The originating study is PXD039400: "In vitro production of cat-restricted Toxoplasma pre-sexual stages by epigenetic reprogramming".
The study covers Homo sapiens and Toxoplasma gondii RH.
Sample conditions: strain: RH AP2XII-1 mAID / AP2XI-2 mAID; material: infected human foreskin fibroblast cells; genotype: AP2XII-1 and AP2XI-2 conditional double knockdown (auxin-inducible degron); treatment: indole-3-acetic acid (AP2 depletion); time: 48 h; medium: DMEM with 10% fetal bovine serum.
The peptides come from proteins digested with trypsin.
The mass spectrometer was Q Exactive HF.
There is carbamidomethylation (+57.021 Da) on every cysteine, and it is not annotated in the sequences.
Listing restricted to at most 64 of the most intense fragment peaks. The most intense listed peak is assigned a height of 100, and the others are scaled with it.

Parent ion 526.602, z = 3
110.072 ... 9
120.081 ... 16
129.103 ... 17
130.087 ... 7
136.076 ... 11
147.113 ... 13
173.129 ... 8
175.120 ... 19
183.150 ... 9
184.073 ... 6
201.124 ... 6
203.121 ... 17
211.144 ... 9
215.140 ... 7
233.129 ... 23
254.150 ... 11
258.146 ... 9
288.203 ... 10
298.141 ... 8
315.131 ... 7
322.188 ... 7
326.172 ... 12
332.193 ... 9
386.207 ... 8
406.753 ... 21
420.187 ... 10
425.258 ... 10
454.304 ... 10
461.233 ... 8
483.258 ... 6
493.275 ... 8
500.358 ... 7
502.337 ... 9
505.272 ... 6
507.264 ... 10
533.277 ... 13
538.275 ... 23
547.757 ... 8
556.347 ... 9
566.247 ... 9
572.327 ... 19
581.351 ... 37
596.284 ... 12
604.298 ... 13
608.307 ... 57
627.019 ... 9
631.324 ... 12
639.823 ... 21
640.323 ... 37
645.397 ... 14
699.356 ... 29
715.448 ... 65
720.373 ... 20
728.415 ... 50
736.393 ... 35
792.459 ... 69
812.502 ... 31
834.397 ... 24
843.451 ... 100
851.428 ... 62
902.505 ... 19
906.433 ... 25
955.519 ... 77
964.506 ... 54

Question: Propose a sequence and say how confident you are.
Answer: EGIANELDKFENAK (99%)

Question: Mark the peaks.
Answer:
147.113	y1 +K
332.193	y3 +NA
461.233	y4 +E
608.307	y5 +F
736.393	y6 +K
851.428	y7 +D
964.506	y8 +L
604.298	y10²⁺ +NE
639.823	y11²⁺ +A
129.103	y1-H2O
130.087	y1-NH3
201.124	y2-NH3
834.397	y7-NH3
538.275	y9-H2O²⁺
315.131	int. ANE
120.081	immonium F